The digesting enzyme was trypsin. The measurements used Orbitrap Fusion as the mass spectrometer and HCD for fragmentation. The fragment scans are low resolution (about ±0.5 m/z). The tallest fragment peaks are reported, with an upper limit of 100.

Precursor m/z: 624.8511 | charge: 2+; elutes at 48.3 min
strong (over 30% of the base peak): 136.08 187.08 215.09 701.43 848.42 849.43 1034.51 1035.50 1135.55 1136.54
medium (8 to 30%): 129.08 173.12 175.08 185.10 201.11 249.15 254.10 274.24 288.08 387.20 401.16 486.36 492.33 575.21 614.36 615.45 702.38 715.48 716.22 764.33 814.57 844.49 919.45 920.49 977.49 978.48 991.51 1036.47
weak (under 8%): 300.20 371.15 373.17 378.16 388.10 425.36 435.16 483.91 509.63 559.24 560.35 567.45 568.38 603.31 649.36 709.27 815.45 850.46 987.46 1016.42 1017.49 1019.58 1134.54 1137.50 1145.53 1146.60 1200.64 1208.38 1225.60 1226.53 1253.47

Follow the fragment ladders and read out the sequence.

For the precursor at m/z 624.8511 in charge state 2+, the neutral mass is 1247.688 Da.

y series from the C-terminal end, starting value H2O + H+ (19.018):
y1 175.08: +156.06 = R
y2 274.24: +99.16 = V
y3 387.20: +112.96 = L/I
y4 486.36: +99.16 = V
y5 614.36: +128.00 = K/Q
y6 701.43: +87.07 = S
y7 848.42: +146.99 = F
y8 977.49: +129.07 = E
y9 1034.51: +57.02 = G
y10 1135.55: +101.04 = T
Taking the last y ion from MH+ leaves 113.14 = L/I

The b ladder begins at 1.007 (a proton) and is read from the N-terminus:
b2 215.09: +214.08 = perhaps D + V, or L/I + T (order unknown)
b 401.16: +186.07 = perhaps W, or A + D, or E + G, or S + V (order unknown)

Peptide match ITGEFSQVIVR; calc. mass 1247.687 Da. The steps do not tell L from I or K from Q, so the letters chosen there are not shown by the ladders.

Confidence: 99%
Interpreted peaks: 175.08 y1, 187.08 a2, 215.09 b2, 254.10 b3-H2O, 274.24 y2, 373.17 a4, 387.20 y3, 401.16 b4, 486.36 y4, 559.24 y10-H2O++, 568.38 y10++, 614.36 y5, 701.43 y6, 702.38 y6 13C, 848.42 y7, 849.43 y7 13C, 977.49 y8, 1016.42 y9-H2O, 1017.49 y9-NH3, 1034.51 y9, 1135.55 y10, 1136.54 y10 13C